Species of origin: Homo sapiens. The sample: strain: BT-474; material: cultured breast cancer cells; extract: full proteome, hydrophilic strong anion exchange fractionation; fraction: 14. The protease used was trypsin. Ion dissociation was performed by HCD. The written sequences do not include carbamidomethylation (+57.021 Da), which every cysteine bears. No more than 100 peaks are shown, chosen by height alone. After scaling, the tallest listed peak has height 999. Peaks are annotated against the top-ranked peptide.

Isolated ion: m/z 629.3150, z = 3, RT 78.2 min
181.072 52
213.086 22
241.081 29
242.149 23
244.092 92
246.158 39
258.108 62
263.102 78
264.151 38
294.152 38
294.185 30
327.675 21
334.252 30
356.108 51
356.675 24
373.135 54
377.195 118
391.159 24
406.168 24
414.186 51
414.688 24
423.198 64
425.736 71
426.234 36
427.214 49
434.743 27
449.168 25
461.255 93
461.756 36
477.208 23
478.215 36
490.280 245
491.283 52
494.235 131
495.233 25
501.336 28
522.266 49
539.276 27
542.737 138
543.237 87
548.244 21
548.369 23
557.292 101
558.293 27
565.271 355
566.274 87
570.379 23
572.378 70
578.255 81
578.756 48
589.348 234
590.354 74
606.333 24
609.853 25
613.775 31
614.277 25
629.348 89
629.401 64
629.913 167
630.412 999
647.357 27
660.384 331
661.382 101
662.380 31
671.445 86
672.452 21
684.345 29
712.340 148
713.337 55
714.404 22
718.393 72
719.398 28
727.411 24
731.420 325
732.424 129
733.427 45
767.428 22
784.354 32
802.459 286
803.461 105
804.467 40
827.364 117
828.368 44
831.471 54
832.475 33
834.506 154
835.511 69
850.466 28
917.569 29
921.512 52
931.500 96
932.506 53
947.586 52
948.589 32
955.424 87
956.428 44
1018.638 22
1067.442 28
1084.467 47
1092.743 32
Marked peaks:
ion	m/z
y2	246.16
y3	377.20
y4	490.28
y5	589.35
y6	660.38
y7	731.42
y8	802.46
y9	931.50
b1	181.07
b2	294.15
b3	423.20
b4	494.24
b5	565.27
b6	712.34
b6^2	356.68
b7	827.36
b7^2	414.19
b8	955.42
b8^2	478.22
b9	1084.47
b9^2	542.74
b10^2	578.26
b11^2	613.78
b9-NH3	1067.44
a6	684.35
AAV internal	242.15
DQ internal	244.09
QE internal	258.11
FD internal	263.10
DQE internal	373.14
FDQ internal	391.16
b7^2 13C	414.69
y4 13C	491.28
b4 13C	495.23
b9^2 13C	543.24
b5 13C	566.27
b10^2 13C	578.76
y5 13C	590.35
b11^2 13C	614.28
y6 13C	661.38
y6 13C2	662.38
b6 13C	713.34
y7 13C	732.42
y7 13C2	733.43
y8 13C	803.46
y8 13C2	804.47
b7 13C	828.37
y9 13C	932.51
b8 13C	956.43
Leading candidate: (+43.01)-HIEAAFDQEAAAVLMAR
Match confidence: 0.99
Formula: C81H128N24O26S; Calculated monoisotopic mass: 1884.9152 Da; Mass error: +4.2 ppm; Protein: Protein transport protein Sec23B (SEC23B, Q15437); Neutral mass: 1884.923 Da